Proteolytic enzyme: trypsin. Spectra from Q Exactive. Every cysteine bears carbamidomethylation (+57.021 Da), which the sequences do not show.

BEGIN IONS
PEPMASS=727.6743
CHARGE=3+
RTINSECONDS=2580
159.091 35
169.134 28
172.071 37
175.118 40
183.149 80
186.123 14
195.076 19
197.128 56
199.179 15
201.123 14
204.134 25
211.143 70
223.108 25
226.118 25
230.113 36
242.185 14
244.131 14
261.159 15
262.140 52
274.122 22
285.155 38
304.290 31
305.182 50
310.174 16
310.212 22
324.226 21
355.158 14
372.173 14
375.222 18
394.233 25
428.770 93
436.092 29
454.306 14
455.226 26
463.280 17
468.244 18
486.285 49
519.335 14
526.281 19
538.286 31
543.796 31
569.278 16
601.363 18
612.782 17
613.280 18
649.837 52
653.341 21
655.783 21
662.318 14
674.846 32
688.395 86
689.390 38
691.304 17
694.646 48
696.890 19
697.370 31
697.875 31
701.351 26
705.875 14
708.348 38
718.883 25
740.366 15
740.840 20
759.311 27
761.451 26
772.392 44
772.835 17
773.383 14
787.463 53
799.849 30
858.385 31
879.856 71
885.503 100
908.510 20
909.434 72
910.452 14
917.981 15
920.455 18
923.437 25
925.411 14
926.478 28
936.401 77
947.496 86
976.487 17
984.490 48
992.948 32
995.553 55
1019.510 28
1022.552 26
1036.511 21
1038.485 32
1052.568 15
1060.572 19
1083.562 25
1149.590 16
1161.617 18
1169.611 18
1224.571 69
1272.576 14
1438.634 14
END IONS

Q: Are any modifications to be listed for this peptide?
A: Nope.

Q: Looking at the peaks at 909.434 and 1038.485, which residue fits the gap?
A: Between the peaks lies a gap of 129.051, matching glutamate (E), for which the residue mass is 129.043.

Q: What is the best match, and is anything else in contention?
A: VPLLCCDVWEHAYYLDK (99%)

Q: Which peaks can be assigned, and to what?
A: immonium W = 159.091; a2 = 169.134; b2 = 197.128; y2-H2O = 244.131; y2 = 262.140; b3 = 310.212; int. PLL = 324.226; y3 = 375.222; int. CCD = 436.092; y7²⁺ = 455.226; y4 = 538.286; y9²⁺ = 612.782; y9²⁺+i = 613.280; y10²⁺ = 662.318; y5 = 701.351; b12²⁺ = 740.840; int. PLLCCD = 759.311; y6 = 772.392; y12²⁺ = 799.849; b7 = 858.385; y13²⁺ = 879.856; y7 = 909.434; y14²⁺ = 936.401; y15²⁺ = 992.948; y8 = 1038.485; y9 = 1224.571; b10 = 1272.576